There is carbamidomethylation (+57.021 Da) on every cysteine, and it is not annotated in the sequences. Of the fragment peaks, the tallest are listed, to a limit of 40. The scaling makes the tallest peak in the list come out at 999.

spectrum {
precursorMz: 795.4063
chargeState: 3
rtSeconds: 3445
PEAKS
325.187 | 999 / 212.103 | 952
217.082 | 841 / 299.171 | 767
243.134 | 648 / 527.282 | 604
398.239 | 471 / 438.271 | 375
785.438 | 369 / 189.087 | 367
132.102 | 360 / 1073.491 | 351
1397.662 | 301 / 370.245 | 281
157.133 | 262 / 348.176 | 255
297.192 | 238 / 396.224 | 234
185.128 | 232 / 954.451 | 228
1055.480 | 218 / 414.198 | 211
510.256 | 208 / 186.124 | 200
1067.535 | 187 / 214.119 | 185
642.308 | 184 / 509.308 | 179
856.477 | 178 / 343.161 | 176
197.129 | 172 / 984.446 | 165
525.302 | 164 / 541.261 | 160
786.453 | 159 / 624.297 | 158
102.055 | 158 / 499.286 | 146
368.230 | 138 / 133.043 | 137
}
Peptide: ALNVEPDGTGLTCSLAPNIISQ(+0.98)L
Chance of being right: 85%
Elemental formula: C102H170N26O37S | Mass error: +1.2 ppm | Bond coverage: 10 of 22 | From protein: Peroxiredoxin-5, mitochondrial (PRDX5, P30044) | Protein positions: 192-214 | Taxon: Homo sapiens | Observed mass: 2383.197 Da | Order not fixed by the main ion series: A1-L2, P6-G10, T12-L15, P17-I20, S21-Q22
Identified fragments:
  132.102 y1
  348.176 y3
  785.438 y7
  856.477 y8
  185.128 b2
  299.171 b3
  398.239 b4
  527.282 b5
  954.451 b10
  1067.535 b11
  243.134 y2-H2O
  510.256 b5-NH3
  157.133 a2
  370.245 a4
  499.286 a5
  325.187 int. PNI
  343.161 int. NVE
  396.224 int. LAPN
  438.271 int. PNII
  525.302 int. PNIIS
  541.261 int. PDGTGL
  102.055 E immonium
  133.043 C(cam) immonium

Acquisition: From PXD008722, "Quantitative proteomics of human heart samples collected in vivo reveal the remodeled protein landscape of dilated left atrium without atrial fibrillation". organism=Homo sapiens. Conditions of this sample: material: right atrium biopsy; clinical group: mitral valve regurgitation; fraction: 7. Proteins were proteolysed with trypsin. Instrument: Q Exactive, HCD.